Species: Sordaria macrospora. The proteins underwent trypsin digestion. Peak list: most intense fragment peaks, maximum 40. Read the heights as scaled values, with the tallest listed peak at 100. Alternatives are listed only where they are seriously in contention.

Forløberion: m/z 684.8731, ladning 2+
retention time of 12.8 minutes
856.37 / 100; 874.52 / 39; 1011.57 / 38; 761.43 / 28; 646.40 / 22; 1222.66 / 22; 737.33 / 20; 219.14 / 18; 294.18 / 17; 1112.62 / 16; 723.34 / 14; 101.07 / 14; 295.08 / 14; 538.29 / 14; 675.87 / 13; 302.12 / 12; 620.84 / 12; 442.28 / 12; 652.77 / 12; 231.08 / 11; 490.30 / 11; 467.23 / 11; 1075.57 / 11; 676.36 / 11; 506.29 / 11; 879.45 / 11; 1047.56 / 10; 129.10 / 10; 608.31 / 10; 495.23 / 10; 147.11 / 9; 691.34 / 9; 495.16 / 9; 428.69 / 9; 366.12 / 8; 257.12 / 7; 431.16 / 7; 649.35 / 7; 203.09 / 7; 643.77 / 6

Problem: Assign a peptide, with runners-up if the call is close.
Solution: AGQTHLDRPVFK
Match confidence: very high, 99%

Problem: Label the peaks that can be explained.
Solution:
  147.11 y1 +K
  294.18 y2 +F
  490.30 y4 +PV
  646.40 y5 +R
  761.43 y6 +D
  874.52 y7 +L
  1011.57 y8 +H
  506.29 y8^2
  1112.62 y9 +T
  620.84 y10^2 +Q
  649.35 y11^2 +G
  257.12 b3 +AGQ
  495.23 b5 +TH
  608.31 b6 +L
  723.34 b7 +D
  879.45 b8 +R
  1075.57 b10 +PV
  538.29 b10^2
  129.10 y1-H2O
  1222.66 y10-H2O
  101.07 a2
  1047.56 a10
  675.87 parent-H2O^2
  676.36 parent-NH3^2

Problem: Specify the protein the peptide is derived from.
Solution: Succinate--CoA ligase [ADP-forming] subunit alpha, mitochondrial (SMACR_03928, A0A8S9A0M0), residues 78 to 89.